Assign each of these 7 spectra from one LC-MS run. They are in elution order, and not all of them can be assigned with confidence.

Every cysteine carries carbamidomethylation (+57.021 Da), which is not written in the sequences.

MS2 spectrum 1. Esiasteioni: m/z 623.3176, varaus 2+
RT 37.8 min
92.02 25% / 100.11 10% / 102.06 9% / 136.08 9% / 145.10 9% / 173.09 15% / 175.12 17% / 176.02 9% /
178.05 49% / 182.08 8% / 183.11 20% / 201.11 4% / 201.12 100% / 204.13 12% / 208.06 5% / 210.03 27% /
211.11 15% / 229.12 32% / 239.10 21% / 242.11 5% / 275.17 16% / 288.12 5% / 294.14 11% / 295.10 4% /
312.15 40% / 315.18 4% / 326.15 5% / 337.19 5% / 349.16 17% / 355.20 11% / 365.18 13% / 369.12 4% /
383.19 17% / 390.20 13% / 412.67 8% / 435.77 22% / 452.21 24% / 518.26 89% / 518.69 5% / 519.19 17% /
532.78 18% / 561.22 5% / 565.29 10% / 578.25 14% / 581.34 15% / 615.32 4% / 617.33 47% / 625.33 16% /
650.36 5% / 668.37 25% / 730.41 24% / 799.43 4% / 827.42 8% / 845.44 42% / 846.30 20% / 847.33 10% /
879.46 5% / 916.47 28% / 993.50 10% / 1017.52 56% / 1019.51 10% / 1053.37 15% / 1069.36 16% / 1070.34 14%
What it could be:
1. EVTAS(fo)LVGADAGK (90%)
Annotated peaks: y2 204.13 | y3 275.17 | y4 390.20 | y6 518.26 | y7 617.33 | y8 730.41 | y9 845.44 | y10 916.47 | y11 1017.52 | b2 229.12 | y9-H2O 827.42 | b2-H2O 211.11 | b3-H2O 312.15 | b4-H2O 383.19 | a1 102.06 | a2 201.12 | internal TA-CO 145.10 | internal TA 173.09 | internal TAS(fo) 288.12

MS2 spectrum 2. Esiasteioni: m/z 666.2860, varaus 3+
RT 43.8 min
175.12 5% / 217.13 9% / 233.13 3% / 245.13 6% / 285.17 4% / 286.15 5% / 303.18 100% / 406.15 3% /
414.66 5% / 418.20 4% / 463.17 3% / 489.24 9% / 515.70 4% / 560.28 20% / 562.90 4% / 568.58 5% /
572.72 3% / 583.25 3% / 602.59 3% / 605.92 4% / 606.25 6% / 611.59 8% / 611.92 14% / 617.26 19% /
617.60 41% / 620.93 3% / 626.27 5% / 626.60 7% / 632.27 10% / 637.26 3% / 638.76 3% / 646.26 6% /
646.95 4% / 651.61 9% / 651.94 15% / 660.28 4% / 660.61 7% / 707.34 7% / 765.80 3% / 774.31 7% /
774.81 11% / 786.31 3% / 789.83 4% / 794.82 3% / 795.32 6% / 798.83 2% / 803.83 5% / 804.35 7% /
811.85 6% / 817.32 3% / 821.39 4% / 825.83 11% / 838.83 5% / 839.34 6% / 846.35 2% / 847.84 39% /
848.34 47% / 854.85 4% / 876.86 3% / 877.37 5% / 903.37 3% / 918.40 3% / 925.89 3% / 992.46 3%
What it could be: unidentified

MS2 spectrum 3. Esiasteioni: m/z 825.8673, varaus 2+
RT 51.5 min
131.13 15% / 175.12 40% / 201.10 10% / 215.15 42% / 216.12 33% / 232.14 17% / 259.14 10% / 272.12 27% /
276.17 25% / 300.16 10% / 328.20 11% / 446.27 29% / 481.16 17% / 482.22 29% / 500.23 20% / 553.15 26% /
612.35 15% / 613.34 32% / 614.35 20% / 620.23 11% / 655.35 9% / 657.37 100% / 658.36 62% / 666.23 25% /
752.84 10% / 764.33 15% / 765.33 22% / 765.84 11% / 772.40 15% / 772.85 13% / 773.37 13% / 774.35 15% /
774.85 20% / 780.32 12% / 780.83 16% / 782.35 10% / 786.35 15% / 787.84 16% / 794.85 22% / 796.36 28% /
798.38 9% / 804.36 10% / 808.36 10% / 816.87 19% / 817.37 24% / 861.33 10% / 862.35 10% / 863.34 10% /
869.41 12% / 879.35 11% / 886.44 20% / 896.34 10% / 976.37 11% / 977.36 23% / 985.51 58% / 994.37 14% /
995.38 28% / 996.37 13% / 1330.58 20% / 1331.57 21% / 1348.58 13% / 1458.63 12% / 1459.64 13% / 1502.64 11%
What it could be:
1. EAALDIVNDPNGITR plus an iron(III) ion in place of three protons (+52.911 Da), site not determined (90%)
Annotated peaks: y1 175.12 | y2 276.17 | y4 446.27 | y6 657.37 | y7 772.40 | y8 886.44 | y9 985.51 | b3 272.12 | b5 553.15 | b6 666.23 | b8 879.35 | b9 994.37 | y2-NH3 259.14 | y8-NH3 869.41 | y14-NH3²⁺ 752.84 | b8-H2O 861.33 | p-H2O²⁺ 816.87 | p-H2O²⁺+i 817.37

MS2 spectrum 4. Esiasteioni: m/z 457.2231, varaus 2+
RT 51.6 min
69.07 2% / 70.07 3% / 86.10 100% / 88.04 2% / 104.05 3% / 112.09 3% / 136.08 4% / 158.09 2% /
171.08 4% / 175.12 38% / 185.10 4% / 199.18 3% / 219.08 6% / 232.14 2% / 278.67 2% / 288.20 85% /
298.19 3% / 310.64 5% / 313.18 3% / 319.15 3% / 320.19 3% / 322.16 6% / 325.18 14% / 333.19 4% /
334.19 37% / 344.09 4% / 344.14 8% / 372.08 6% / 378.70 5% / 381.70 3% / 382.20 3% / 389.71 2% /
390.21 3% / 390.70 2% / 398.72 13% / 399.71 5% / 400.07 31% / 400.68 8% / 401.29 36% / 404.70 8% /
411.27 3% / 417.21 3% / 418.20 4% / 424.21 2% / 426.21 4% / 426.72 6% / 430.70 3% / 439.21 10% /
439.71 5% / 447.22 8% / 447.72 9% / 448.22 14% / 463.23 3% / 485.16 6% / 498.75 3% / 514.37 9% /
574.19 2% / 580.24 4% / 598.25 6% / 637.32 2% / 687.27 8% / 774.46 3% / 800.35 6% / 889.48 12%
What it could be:
1. DMEIILR with an aluminium ion in place of three protons (+23.958 Da); the site is not settled (90%)
Annotated peaks: y1 175.12 | y2 288.20 | y3 401.29 | y4 514.37 | y5²⁺ 334.19 | b3 400.07 | y1-NH3 158.09 | y5-H2O²⁺ 325.18 | y6-H2O²⁺ 390.70 | a1 88.04 | a2 219.08 | a3 372.08 | p-H2O²⁺ 448.22 | imm L/I 86.10 | imm M 104.05 | imm R-NH3 112.09

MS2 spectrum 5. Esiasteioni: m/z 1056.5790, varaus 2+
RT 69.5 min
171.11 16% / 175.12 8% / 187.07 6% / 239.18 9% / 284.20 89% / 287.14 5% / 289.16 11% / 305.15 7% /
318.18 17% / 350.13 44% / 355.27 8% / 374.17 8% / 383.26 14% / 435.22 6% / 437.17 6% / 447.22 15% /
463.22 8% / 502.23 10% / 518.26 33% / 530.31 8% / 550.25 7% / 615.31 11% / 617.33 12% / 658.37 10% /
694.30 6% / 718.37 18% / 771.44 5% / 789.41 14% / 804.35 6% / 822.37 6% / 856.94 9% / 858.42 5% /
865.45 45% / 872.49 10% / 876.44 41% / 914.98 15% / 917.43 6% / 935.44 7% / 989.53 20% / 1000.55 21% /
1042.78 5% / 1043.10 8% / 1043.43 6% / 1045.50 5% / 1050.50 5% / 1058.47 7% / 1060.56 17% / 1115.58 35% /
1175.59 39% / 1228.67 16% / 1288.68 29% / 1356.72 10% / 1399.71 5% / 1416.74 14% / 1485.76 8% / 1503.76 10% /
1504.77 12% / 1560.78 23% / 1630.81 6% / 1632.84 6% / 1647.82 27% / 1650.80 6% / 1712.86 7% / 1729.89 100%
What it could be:
1. AVIVPFEQLN(deam)QTLQQINR (98%)
Annotated peaks: y1 175.12 | y2 289.16 | y4 530.31 | y5 658.37 | y6 771.44 | y7 872.49 | y8 1000.55 | y9 1115.58 | y10 1228.67 | y11 1356.72 | y12 1485.76 | y13 1632.84 | y14 1729.89 | y14²⁺ 865.45 | y15²⁺ 914.98 | b2 171.11 | b3 284.20 | b4 383.26 | y14-NH3 1712.86 | y14-NH3²⁺ 856.94 | a4 355.27 | internal PFE 374.17 | internal PFEQ 502.23 | internal PFEQL 615.31

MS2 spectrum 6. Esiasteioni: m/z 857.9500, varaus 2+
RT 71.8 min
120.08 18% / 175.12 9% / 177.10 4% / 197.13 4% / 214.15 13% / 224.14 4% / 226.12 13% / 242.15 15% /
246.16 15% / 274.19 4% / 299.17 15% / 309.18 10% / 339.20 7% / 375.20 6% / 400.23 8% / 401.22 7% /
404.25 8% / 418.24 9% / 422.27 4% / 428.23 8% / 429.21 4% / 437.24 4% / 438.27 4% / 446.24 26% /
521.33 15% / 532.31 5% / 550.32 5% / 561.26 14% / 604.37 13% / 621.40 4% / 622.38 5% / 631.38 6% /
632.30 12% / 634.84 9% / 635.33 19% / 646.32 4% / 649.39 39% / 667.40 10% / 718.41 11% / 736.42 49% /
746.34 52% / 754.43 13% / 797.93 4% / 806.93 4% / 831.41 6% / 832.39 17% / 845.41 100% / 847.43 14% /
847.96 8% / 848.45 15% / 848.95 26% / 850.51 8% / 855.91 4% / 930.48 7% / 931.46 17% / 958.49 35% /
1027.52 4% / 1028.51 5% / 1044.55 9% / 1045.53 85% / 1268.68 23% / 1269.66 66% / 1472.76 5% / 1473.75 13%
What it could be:
1. QLGFPQIVWQN(deam)EVR (55%)
2. QLGFPQIVWQ(deam)NEVR (45%)
Same sequence; the site is what is uncertain.
Annotated peaks for the leading candidate: y1 175.12 | y2 274.19 | y5 646.32 | y6 832.39 | y7 931.46 | y8 1044.55 | y10 1269.66 | y10²⁺ 635.33 | y12 1473.75 | b2 242.15 | b3 299.17 | b4 446.24 | y8-NH3 1027.52 | b2-H2O 224.14 | b4-H2O 428.23 | b4-NH3 429.21 | a2 214.15 | a4 418.24 | p-H2O²⁺ 848.95 | internal PQI 339.20 | internal PQIV 438.27 | imm F 120.08

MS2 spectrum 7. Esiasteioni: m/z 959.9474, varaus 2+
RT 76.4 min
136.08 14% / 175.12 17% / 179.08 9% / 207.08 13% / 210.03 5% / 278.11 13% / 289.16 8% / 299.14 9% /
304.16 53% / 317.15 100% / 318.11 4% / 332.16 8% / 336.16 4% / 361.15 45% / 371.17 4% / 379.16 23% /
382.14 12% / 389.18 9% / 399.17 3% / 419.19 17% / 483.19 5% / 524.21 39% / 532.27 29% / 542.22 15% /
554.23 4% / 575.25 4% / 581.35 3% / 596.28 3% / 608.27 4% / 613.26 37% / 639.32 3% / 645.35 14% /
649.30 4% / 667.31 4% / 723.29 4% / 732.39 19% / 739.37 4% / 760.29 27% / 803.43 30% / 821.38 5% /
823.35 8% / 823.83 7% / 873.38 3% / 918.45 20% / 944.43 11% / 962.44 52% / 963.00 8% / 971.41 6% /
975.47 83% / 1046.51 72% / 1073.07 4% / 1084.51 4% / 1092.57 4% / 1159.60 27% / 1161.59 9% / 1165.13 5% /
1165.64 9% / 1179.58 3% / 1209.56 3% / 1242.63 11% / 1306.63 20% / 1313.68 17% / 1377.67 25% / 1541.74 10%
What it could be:
1. (carb)-YATYAM(ox)LAGDASILDER (90%)
Annotated peaks: y1 175.12 | y2 304.16 | y3 419.19 | y4 532.27 | y5 645.35 | y6 732.39 | y7 803.43 | y8 918.45 | y9 975.47 | y10 1046.51 | y11 1159.60 | y12 1306.63 | y13 1377.67 | b1 207.08 | b2 278.11 | b3 379.16 | b4 542.22 | b5 613.26 | b6 760.29 | b7 873.38 | b8 944.43 | y12-CH4SO 1242.63 | y13-CH4SO 1313.68 | b3-H2O 361.15 | b4-H2O 524.21 | a1 179.08 | internal AM(ox)L 332.16 | internal ATY 336.16 | internal YAM(ox) 382.14 | internal M(ox)LAG 389.18 | internal TYAM(ox) 483.19 | imm Y 136.08

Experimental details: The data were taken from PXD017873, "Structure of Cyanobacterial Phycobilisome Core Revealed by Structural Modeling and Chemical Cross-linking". Organism(s): Synechocystis sp. PCC 6803 substr. GT-S. The sample: treatment: BS3 chemical cross-linking. Protein digestion was performed with trypsin. Acquisition was done on Q Exactive HF.